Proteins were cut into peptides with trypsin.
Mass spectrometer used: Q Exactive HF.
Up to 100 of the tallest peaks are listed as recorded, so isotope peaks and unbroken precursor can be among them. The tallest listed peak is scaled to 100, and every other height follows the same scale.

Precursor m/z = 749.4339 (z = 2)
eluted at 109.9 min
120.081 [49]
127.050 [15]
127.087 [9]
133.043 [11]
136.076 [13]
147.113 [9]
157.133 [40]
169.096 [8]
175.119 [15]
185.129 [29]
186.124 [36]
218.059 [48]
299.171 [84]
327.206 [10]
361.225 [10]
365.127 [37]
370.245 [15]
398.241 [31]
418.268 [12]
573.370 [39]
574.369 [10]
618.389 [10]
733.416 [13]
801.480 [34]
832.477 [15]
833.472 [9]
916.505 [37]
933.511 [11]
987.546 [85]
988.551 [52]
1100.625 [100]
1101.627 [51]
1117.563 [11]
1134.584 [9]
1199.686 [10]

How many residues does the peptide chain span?
The peptide is 14 residues long.

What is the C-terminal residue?
The residue is arginine (R).

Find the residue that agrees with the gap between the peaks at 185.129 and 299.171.
Delta = 114.042; match: asparagine (N) (residue mass 114.043).

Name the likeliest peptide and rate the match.
AINVLADLDIVSVR (confidence 0.99)

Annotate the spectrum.
157.133 -> a2 | 175.119 -> y1 | 185.129 -> b2 | 299.171 -> b3 | 361.225 -> y3 | 370.245 -> a4 | 398.241 -> b4 | 573.370 -> y5 | 574.369 -> y5 isotope | 801.480 -> y7 | 916.505 -> y8 | 987.546 -> y9 | 988.551 -> y9 isotope | 1100.625 -> y10 | 1101.627 -> y10 isotope | 1199.686 -> y11

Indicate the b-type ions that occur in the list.
b2, b3 and b4.

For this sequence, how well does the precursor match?
Theoretical m/z 749.4354; mass error -2.0 ppm.

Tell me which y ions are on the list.
y1, y3, y5, y7, y8, y9, y10 and y11.